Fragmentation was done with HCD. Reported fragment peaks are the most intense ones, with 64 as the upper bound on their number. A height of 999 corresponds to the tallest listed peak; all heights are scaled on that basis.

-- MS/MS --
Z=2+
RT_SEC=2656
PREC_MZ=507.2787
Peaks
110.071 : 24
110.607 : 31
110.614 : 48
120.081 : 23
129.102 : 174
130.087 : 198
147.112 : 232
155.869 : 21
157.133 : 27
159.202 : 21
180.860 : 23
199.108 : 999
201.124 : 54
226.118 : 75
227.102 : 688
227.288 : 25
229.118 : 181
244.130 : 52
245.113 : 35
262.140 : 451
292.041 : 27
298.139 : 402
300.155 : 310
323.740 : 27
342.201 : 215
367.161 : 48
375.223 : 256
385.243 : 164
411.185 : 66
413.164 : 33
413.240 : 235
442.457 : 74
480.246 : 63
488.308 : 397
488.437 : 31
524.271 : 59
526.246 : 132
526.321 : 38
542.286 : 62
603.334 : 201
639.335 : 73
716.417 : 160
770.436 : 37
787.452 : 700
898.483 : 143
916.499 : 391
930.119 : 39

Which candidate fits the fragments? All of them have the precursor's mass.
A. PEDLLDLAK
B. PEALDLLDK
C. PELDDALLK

Answer B: PEALDLLDK. Totals of matched b and y ions: 4 for A, 12 for B and 4 for C.

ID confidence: 0.99
Identified fragments: y1-18 (129.102), y1-17 (130.087), y1 (147.112), a2 (199.108), LD-28 internal (201.124), b2 (227.102), LD internal (229.118), y2-18 (244.130), y2-17 (245.113), y2 (262.140), b3 (298.139), ALD internal (300.155), LDL internal (342.201), y3 (375.223), ALDL internal (413.240), y4 (488.308), b5 (526.246), y5 (603.334), b6 (639.335), y6 (716.417), y7 (787.452), y8-18 (898.483), y8 (916.499)